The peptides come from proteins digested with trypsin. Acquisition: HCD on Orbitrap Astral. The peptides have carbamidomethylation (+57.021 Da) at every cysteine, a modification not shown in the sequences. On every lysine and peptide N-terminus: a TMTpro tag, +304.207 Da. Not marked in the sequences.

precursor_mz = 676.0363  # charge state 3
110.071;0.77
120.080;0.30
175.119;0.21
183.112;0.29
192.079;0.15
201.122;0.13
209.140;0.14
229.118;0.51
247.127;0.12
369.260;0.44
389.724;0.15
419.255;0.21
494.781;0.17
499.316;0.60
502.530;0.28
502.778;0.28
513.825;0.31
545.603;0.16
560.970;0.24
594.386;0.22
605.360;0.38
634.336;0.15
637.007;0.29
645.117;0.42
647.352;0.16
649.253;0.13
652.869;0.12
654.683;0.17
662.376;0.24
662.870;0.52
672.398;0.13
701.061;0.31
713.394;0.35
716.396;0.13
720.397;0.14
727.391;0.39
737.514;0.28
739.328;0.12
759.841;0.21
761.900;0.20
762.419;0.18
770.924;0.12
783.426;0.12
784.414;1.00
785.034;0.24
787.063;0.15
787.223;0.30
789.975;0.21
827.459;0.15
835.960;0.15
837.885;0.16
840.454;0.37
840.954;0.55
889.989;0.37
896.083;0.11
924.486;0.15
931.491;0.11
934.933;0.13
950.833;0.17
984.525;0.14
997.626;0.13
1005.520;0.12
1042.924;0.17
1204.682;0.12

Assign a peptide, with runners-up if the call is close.
KPYPDDENLVEV
Match probability: 0.99

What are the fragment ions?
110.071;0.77 unknown
120.080;0.30 unknown
175.119;0.21 unknown
183.112;0.29 unknown
192.079;0.15 unknown
201.122;0.13 unknown
209.140;0.14 unknown
229.118;0.51 y2-H2O
247.127;0.12 y2
369.260;0.44 b1^2
389.724;0.15 unknown
419.255;0.21 unknown
494.781;0.17 unknown
499.316;0.60 b3^2
502.530;0.28 unknown
502.778;0.28 unknown
513.825;0.31 unknown
545.603;0.16 unknown
560.970;0.24 unknown
594.386;0.22 unknown
605.360;0.38 b5^2
634.336;0.15 unknown
637.007;0.29 unknown
645.117;0.42 unknown
647.352;0.16 unknown
649.253;0.13 unknown
652.869;0.12 unknown
654.683;0.17 unknown
662.376;0.24 unknown
662.870;0.52 b6^2
672.398;0.13 unknown
701.061;0.31 unknown
713.394;0.35 unknown
716.396;0.13 unknown
720.397;0.14 unknown
727.391;0.39 b7^2
737.514;0.28 b1
739.328;0.12 unknown
759.841;0.21 unknown
761.900;0.20 unknown
762.419;0.18 unknown
770.924;0.12 unknown
783.426;0.12 unknown
784.414;1.00 b8^2
785.034;0.24 unknown
787.063;0.15 unknown
787.223;0.30 unknown
789.975;0.21 unknown
827.459;0.15 unknown
835.960;0.15 unknown
837.885;0.16 unknown
840.454;0.37 unknown
840.954;0.55 b9^2
889.989;0.37 unknown
896.083;0.11 unknown
924.486;0.15 unknown
931.491;0.11 unknown
934.933;0.13 unknown
950.833;0.17 unknown
984.525;0.14 unknown
997.626;0.13 b3
1005.520;0.12 unknown
1042.924;0.17 unknown
1204.682;0.12 unknown

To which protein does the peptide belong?
Puromycin-sensitive aminopeptidase-like protein (NPEPPSL1, A6NEC2), residues 222 to 233 (shared; other genes: 1).